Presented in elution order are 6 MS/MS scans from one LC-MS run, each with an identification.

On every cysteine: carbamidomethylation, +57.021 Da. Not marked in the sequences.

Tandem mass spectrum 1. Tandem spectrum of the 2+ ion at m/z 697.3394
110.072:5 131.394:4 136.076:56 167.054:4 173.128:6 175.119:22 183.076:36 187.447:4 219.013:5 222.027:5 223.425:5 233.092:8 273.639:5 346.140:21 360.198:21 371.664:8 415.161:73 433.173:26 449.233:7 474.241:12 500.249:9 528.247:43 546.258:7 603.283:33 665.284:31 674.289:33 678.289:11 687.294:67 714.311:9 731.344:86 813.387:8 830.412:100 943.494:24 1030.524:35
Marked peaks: y1 175.119; y3 360.198; y4 474.241; y5 603.283; y6 731.344; y7 830.412; y8 943.494; y9 1030.524; y6-NH3 714.311; y7-NH3 813.387; b2-H2O 183.076; b3-H2O 346.140; b4-H2O 433.173; b5-H2O 546.258; Imm-Y 136.076
Match: [Acetyl]-TGYSLVQENGQR
Est. probability: 0.99

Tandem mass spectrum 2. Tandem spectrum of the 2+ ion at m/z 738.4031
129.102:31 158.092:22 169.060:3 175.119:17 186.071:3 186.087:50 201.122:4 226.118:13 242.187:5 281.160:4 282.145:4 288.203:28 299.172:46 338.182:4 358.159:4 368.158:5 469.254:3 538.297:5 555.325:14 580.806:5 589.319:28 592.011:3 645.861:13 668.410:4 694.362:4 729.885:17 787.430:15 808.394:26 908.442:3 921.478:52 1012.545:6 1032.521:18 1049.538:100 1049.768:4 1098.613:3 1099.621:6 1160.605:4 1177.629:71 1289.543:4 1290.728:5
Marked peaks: y1 175.119; y2 288.203; y6 808.394; y7 921.478; y8 1049.538; y9 1177.629; y9++ 589.319; y10++ 645.861; b2 186.087; b3 299.172; b5 555.325; b6 668.410; y9-NH3 1160.605; y9-NH3++ 580.806; b2-NH3 169.060; b3-H2O 281.160; b3-NH3 282.145; b5-NH3 538.297; a2 158.092; precursor-NH3++ 729.885; internal IK 242.187
Match: NAIKQLNNYEIR
Est. probability: 0.99

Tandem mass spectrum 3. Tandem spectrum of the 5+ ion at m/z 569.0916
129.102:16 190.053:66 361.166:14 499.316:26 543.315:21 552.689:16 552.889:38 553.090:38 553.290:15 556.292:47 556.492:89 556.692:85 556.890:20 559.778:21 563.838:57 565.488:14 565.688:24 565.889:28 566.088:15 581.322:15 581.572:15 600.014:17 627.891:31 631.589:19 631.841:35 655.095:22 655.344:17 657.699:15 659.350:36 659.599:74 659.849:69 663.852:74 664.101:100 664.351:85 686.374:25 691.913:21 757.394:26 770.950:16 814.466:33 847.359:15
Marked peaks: y9++ 499.316; y10++ 563.838; y11++ 627.891; y12++ 691.913; y14++ 770.950; y15++ 814.466; y15+++ 543.315; y17+++ 600.014; y20+++ 686.374; b1 190.053; precursor-CH4SO^5 556.292; precursor-H2O^5 565.488; precursor-NH3^5 565.688; precursor-CH4SO^5 M+1 556.492; precursor-CH4SO^5 M+2 556.692; precursor-CH4SO^5 M+3 556.890; precursor-NH3^5 M+1 565.889; precursor-NH3^5 M+2 566.088
Match: [Acetyl]-M[Oxidation]ESNHKSGDGLSGTQKEAALRALVQR
Est. probability: 0.90

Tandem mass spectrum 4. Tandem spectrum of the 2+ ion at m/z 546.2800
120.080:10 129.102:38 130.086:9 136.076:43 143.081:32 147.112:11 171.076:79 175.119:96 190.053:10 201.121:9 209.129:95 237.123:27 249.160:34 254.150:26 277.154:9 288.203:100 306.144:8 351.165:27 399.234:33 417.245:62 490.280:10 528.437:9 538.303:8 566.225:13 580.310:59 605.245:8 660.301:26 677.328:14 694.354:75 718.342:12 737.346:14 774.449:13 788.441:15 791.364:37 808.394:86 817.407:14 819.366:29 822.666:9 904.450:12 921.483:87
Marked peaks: y1 175.119; y2 288.203; y3 417.245; y4 580.310; y5 694.354; y6 808.394; y7 921.483; b1 171.076; y3-H2O 399.234; y5-NH3 677.328; y6-NH3 791.364; y7-NH3 904.450; a1 143.081; Imm-Y 136.076
Match: [Acetyl]-QLNNYEIR
Est. probability: 0.99

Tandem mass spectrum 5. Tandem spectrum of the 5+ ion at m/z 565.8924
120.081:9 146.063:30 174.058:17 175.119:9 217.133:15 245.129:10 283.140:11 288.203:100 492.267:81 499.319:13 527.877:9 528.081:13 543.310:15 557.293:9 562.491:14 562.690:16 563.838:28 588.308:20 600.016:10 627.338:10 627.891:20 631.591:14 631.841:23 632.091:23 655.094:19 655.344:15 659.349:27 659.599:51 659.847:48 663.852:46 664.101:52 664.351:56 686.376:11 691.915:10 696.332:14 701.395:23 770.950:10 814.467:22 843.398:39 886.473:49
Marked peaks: y1 175.119; y9++ 499.319; y10++ 563.838; y11++ 627.891; y12++ 691.915; y14++ 770.950; y15++ 814.467; y15+++ 543.310; y17+++ 600.016; y20+++ 686.376; b1 174.058; a1 146.063; precursor-NH3^5 562.491; precursor-NH3^5 M+1 562.690
Match: [Acetyl]-MESNHKSGDGLSGTQKEAALRALVQR
Est. probability: 0.90

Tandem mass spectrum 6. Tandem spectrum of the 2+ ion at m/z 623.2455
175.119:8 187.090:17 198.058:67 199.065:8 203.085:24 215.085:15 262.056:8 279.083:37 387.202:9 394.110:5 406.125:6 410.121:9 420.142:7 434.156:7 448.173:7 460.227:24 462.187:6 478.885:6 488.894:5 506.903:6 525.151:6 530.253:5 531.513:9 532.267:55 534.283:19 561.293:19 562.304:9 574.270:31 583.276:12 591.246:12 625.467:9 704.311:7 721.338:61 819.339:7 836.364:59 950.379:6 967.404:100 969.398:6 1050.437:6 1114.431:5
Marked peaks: y1 175.119; y4 460.227; y5 574.270; y6 721.338; y7 836.364; y8 967.404; y9 1114.431; b2 279.083; b3 410.121; b4 525.151; y6-NH3 704.311; y7-NH3 819.339; y8-NH3 950.379; y9-CH4SO 1050.437; b2-CH4SO 215.085; precursor-CH4SO++ 591.246; internal M[Oxidation]MD 394.110
Match: MM[Oxidation]MDFNGNNR
Est. probability: 0.90
Alternatives: M[Oxidation]MMDFNGNNR (0.10)

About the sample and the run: The material is from Homo sapiens. enzyme=trypsin. MS2 fragmentation method: HCD.